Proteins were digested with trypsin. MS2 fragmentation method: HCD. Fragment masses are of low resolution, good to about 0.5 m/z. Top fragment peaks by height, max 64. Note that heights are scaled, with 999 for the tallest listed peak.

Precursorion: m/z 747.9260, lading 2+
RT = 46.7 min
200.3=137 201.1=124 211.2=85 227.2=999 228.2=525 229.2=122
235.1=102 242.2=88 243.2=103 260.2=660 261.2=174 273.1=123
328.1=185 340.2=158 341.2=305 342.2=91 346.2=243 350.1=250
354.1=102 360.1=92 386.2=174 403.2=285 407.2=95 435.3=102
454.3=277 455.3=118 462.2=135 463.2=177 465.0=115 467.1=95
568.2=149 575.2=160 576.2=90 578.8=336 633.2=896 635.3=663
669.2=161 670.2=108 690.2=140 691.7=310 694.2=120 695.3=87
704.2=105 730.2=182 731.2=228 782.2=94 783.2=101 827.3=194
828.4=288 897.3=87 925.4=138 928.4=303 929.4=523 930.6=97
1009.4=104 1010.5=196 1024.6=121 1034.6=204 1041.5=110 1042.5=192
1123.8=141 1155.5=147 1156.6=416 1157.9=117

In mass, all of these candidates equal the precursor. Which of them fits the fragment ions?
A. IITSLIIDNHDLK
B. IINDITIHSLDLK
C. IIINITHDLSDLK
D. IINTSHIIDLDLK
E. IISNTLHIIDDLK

IIINITHDLSDLK (C). Matched b and y fragment ions: 5 for A, 8 for B, 17 for C, 5 for D and 4 for E.

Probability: 90%
Ion assignments:
* 227.2 = b(2)
* 635.3 = y(11)++
* 260.2 = y(2)
* 578.8 = y(10)++
* 691.7 = y(12)++
* 928.4 = y(8)
* 454.3 = b(4)
* 827.3 = y(7)
* 575.2 = y(5)
* 340.2 = b(3)
* 1155.5 = y(10)
* 690.2 = y(6)
* 462.2 = y(4)
* 1041.5 = y(9)
* 243.2 = y(2)-NH3
* 242.2 = y(2)-H2O